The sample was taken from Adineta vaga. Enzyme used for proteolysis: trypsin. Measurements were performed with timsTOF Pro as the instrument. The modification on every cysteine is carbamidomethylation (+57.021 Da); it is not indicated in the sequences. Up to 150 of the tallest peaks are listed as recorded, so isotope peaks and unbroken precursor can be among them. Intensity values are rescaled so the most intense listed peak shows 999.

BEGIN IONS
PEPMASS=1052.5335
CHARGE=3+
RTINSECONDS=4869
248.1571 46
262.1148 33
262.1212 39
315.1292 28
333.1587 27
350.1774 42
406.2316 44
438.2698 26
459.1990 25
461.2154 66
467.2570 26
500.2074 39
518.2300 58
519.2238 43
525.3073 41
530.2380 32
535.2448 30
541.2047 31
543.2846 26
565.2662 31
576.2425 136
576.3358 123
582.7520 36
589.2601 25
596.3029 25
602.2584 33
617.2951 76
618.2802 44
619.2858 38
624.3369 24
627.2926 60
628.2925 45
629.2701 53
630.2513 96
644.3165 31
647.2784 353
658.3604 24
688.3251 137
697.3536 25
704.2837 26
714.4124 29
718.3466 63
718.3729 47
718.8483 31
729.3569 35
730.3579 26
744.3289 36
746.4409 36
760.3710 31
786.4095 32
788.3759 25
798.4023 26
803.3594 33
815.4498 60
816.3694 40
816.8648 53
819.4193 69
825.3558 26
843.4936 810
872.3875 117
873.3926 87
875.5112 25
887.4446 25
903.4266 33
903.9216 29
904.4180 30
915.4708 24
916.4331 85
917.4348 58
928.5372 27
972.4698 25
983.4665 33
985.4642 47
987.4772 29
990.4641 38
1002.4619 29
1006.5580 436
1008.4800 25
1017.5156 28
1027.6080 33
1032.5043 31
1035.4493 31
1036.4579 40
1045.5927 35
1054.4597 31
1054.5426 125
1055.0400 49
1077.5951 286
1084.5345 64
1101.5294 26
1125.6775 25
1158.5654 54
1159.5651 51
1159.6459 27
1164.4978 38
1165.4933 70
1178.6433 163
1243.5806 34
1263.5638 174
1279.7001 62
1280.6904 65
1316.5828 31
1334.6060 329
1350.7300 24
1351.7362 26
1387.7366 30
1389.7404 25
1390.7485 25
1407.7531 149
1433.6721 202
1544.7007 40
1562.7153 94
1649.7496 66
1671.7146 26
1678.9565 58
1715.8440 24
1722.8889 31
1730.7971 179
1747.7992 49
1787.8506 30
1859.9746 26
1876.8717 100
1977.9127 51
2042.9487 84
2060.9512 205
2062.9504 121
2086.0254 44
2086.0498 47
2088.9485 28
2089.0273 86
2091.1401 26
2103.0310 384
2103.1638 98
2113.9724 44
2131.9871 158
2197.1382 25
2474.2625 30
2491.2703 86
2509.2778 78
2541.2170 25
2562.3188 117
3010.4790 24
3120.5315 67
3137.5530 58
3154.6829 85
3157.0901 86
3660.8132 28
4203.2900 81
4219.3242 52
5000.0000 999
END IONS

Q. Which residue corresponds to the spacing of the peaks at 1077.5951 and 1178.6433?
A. Subtraction gives 101.0482, which matches the residue mass of threonine (T) (101.0477).

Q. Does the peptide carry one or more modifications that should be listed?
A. Nope.

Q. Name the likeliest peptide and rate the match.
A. FNAQDAPQYEVAVESVGATTAYPGLGISATK
Confidence: 0.90

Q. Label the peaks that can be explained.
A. 262.1212 is b2, 315.1292 is AQD internal, 333.1587 is b3, 406.2316 is y4, 438.2698 is PGLGI internal, 461.2154 is b4, 525.3073 is PGLGIS internal, 576.2425 is b5, 576.3358 is y6, 617.2951 is PQYEV internal, 619.2858 is a6, 629.2701 is b6-H2O, 630.2513 is b6-NH3, 647.2784 is b6, 744.3289 is b7, 746.4409 is y8, 843.4936 is y9, 872.3875 is b8, 873.3926 is b8 M+1, 1006.5580 is y10, 1035.4493 is b9, 1036.4579 is b9 M+1, 1077.5951 is y11, 1164.4978 is b10, 1178.6433 is y12, 1263.5638 is b11, 1279.7001 is y13, 1316.5828 is b12-H2O, 1334.6060 is b12, 1350.7300 is y14, 1351.7362 is y14 M+1, 1389.7404 is y15-H2O, 1390.7485 is y15-H2O M+1, 1407.7531 is y15, 1433.6721 is b13, 1544.7007 is b14-H2O, 1562.7153 is b14, 1649.7496 is b15, 1722.8889 is y18, 1730.7971 is b16-H2O, 1876.8717 is b18, 1977.9127 is b19, 2060.9512 is b20-H2O, 2131.9871 is b21-H2O, 2491.2703 is y25-H2O, 2509.2778 is y25, 2562.3188 is y26-H2O

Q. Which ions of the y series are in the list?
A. y4, y6, y8, y9, y10, y11, y12, y13, y14, y15, y18 and y25.

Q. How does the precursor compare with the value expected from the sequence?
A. That is an error of +10.4 ppm, since the calculated m/z is 1052.5226.

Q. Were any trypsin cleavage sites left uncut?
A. Count: 0.